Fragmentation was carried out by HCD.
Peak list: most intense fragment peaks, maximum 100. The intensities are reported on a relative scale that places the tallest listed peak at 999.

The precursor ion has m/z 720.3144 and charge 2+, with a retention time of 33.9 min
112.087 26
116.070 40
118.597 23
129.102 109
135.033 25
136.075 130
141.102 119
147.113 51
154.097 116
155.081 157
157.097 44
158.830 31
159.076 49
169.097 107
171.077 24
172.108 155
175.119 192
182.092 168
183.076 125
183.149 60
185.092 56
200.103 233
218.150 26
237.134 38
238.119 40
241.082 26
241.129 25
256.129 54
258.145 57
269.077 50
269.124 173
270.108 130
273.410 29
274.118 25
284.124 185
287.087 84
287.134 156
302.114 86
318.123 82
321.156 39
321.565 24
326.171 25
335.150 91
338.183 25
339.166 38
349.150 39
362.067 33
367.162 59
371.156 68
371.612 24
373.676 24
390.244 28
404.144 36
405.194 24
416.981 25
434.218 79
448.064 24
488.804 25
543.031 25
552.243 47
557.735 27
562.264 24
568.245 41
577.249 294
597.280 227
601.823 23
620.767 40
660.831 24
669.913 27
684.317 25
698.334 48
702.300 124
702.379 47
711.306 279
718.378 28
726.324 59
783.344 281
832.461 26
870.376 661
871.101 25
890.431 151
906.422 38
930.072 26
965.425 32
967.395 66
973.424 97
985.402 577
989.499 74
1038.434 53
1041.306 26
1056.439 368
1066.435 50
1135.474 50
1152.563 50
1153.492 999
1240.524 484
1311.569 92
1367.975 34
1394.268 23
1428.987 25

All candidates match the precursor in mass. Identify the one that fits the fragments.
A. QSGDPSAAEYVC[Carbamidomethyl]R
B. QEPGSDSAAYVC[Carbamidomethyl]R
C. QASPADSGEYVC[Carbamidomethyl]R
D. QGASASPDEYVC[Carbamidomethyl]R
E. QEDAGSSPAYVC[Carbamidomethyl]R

QASPADSGEYVC[Carbamidomethyl]R, option C.

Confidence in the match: high
Annotated peaks:
ion	m/z
Imm-R-NH3	112.087
Imm-Y	136.075
internal PA-CO	141.102
internal SP-CO	157.097
internal AS	159.076
internal PA	169.097
a2	172.108
y1	175.119
b2-H2O	182.092
b2-NH3	183.076
internal SP	185.092
b2	200.103
internal ASP-H2O	238.119
internal ASP	256.129
b3-H2O	269.124
b3-NH3	270.108
internal PAD	284.124
b3	287.134
y2-NH3	318.123
y2	335.150
b4-NH3	367.162
internal SPAD	371.156
y3	434.218
b6-H2O	552.243
y10-H2O++	568.245
y10++	577.249
y4	597.280
y11++	620.767
precursor-H2O++	711.306
y5	726.324
y6	783.344
y7	870.376
y8-H2O	967.395
y8	985.402
y9-H2O	1038.434
y9	1056.439
y10-H2O	1135.474
y10	1153.492
y11	1240.524
y12	1311.569